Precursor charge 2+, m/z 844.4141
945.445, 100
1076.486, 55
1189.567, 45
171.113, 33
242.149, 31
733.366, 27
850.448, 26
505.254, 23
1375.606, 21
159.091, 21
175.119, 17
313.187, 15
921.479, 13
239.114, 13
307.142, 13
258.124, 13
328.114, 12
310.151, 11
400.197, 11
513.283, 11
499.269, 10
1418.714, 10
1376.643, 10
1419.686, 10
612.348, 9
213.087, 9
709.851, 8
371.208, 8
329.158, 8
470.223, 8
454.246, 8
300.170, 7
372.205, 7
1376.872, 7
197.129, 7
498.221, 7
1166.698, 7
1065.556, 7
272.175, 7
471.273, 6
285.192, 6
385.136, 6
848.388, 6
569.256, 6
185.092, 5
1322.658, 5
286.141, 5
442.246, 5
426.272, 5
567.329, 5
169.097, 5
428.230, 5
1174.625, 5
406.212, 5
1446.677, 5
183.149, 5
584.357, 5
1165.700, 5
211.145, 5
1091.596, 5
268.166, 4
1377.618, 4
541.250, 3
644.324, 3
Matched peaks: 175.119 y1 +R | 505.254 y4 +C[Carbamidomethyl]VA | 733.366 y6 +LD | 848.388 y7 +D | 945.445 y8 +P | 1076.486 y9 +M | 1189.567 y10 +L | 1446.677 y12 +AW | 171.113 b2 +VA | 242.149 b3 +A | 313.187 b4 +A | 499.269 b5 +W | 612.348 b6 +L | 285.192 a4 | 471.273 a5 | 584.357 a6 | 185.092 int(PD-28) | 213.087 int(PD) | 258.124 int(AW) | 272.175 int(WL-28) | 300.170 int(WL) | 329.158 int(AAW) | 371.208 int(AWL) | 400.197 int(AAAW) | 442.246 int(AAWL) | 159.091 imm(W)
Interpretation: VAAAWLMPDLDC[Carbamidomethyl]VAR
Probability: 99%
Chemical formula: C74H118N20O21S2
Theoretical neutral mass: 1686.8222 Da
Bonds covered: 10 of 14
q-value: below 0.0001
From protein: Glycolipid-binding domain-containing protein (SPO0134, Q5LWT3)
Protein positions: 128-142
Residues the ladder does not order: V1-A2, L10-D11, C12-A14
Probable co-eluting peptide: GLVPDDGLAPFSLVC[Carbamidomethyl]K, 2+, precursor 844.44. Ions: 307.142 y2 | 406.212 y3 | 850.448 y7 | 921.479 y8 | 1091.596 y10

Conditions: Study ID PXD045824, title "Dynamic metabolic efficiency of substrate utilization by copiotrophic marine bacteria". The study covers Alteromonas macleodii and Ruegeria pomeroyi DSS-3. Sample conditions: strain: DSS-3; material: cells; medium: acetate. The peptides result from digestion with trypsin. Instrument used: Orbitrap Fusion.